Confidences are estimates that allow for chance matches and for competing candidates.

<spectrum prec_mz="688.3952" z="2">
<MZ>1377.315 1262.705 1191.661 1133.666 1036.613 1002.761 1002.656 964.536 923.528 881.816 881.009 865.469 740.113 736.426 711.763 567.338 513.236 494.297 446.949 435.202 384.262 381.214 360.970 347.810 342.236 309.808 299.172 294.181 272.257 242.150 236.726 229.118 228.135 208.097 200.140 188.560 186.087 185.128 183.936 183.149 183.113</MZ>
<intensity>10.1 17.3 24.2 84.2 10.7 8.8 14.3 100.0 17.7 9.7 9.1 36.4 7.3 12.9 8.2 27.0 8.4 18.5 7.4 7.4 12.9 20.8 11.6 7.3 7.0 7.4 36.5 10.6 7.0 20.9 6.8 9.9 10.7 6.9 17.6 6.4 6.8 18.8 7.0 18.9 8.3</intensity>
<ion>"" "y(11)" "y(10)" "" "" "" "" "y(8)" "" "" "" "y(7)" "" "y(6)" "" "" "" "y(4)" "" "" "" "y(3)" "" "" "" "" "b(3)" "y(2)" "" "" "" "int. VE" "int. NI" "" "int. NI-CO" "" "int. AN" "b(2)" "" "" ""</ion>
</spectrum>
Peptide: IANIVEEIISFK (0.99)
Molecular formula: C64H106N14O19
Error: -0.0 ppm
Cleavages seen: 9 of 11
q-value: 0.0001
Protein: Cell division control protein 25 (CDC25, P04821)
Residues: 1492-1503
Taxon: Saccharomyces cerevisiae
Order taken from the database: E7-I8, F11-K12

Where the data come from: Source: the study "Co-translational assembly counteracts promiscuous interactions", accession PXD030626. The material is from Saccharomyces cerevisiae. Strep-Tactin affinity pull-down eluates reduced (TCEP), alkylated (IAA), S-trap tryptic digestion, OASIS desalting; nano-LC C18 (50 cm) 90 min gradient, data-dependent HCD on Orbitrap Fusion Lumos. Proteolysis was carried out with trypsin. These spectra were measured on Orbitrap Fusion Lumos. The software merged each recognised isotope cluster into one peak at charge 1.